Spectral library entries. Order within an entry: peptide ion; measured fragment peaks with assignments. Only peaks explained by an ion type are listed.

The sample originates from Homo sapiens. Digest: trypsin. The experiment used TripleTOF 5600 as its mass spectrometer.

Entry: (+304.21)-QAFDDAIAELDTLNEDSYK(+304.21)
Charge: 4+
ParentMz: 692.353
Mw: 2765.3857
x: [952.463, 451.319, 433.270, 504.308, 881.425, 614.382, 136.077, 701.411, 201.087, 816.433, 312.156, 1065.553, 449.168, 305.210, 330.168, 766.407, 651.377, 378.131, 217.083, 215.137, 197.130, 187.144, 229.117, 173.093, 185.128, 226.082, 244.095, 429.199, 199.073, 263.103, 157.135, 231.061, 405.272, 1059.538, 302.100, 476.314, 228.134, 945.469, 1041.525]
intensity: [100.0, 89.6, 68.4, 61.4, 52.1, 41.7, 39.1, 31.5, 26.1, 21.7, 17.2, 16.5, 15.4, 15.0, 13.3, 12.8, 11.6, 11.4, 11.1, 11.0, 10.1, 9.5, 9.5, 9.4, 9.3, 9.1, 8.6, 7.9, 7.3, 7.2, 6.7, 6.4, 6.2, 6.1, 5.9, 5.5, 5.5, 5.4, 5.2]
ann: ["b6", "y1", "b1", "b2", "b5", "y2", "Y immonium", "y3", "int AE", "y4", "int LDT-H2O", "b7", "int AFDD", "cleaved tag", "int LDT", "b4", "b3", "int FDD", "int DT", "int TL", "int TL-H2O", "int TL-CO", "int LD", "int AE-CO", "int AI", "int NE-H2O", "int NE", "int AELD", "int DT-H2O", "int FD", "int AI-CO", "int DD", "a1", "y6", "int DDA", "a2", "int LN", "y5", "y6-H2O"]
Assignment confidence: 99%

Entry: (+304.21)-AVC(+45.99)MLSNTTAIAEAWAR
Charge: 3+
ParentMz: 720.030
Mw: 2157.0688
x: [703.354, 624.313, 755.349, 376.249, 887.473, 175.118, 816.446, 503.273, 475.324, 868.445, 988.524, 632.320, 104.055, 432.236, 447.321, 246.156, 955.483, 158.092, 229.128, 201.089, 281.046, 415.210, 486.255]
intensity: [100.0, 97.1, 79.3, 76.9, 56.8, 49.8, 49.8, 47.3, 47.0, 45.6, 42.7, 27.9, 27.0, 21.4, 19.9, 17.1, 14.3, 14.2, 14.2, 12.8, 11.4, 11.4, 10.0]
ann: ["y6", "b3", "b4", "b1", "y8", "y1", "y7", "y4", "b2", "b5", "y9", "y5", "M immonium", "y3", "a2", "y2", "b6", "y1-NH3", "y2-NH3", "int AE", "int C(+45.99)M", "y3-NH3", "y4-NH3"]
Assignment confidence: 99%

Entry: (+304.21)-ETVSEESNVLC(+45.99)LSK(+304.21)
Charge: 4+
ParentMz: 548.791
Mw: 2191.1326
x: [451.316, 538.349, 517.291, 535.304, 434.253, 634.362, 800.432, 305.210, 202.082, 651.424, 616.358, 913.509, 850.442, 703.395, 507.306, 346.125, 102.056, 1066.534]
intensity: [100.0, 82.0, 73.1, 61.6, 59.0, 44.0, 25.8, 23.2, 20.1, 19.6, 16.5, 16.4, 16.2, 13.5, 10.8, 10.5, 9.0, 7.1]
ann: ["y1", "y2", "b2-H2O", "b2", "b1", "b3", "y4", "cleaved tag", "int SN", "y3", "b3-H2O", "y5", "b5", "b4-H2O", "a2", "int SEE", "E immonium", "b7"]
Assignment confidence: 99%

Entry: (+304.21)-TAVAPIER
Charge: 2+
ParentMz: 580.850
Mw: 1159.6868
x: [1160.691, 175.120, 755.437, 514.297, 647.405, 497.269, 585.345, 576.363, 406.254, 477.300, 684.409, 548.362, 340.189, 305.210, 158.092, 568.304, 287.139, 986.564, 459.283, 558.344]
intensity: [100.0, 15.9, 9.8, 7.7, 7.3, 4.9, 4.9, 4.7, 3.8, 3.5, 3.5, 2.7, 2.7, 2.6, 2.3, 2.0, 2.0, 2.0, 1.5, 1.3]
ann: ["prec", "y1", "y7", "y4", "b4", "y4-NH3", "y5", "b3", "b1", "b2", "y6", "a3", "int PIE", "cleaved tag", "y1-NH3", "y5-NH3", "y2-NH3", "b7", "b2-H2O", "b3-H2O"]
Assignment confidence: 99%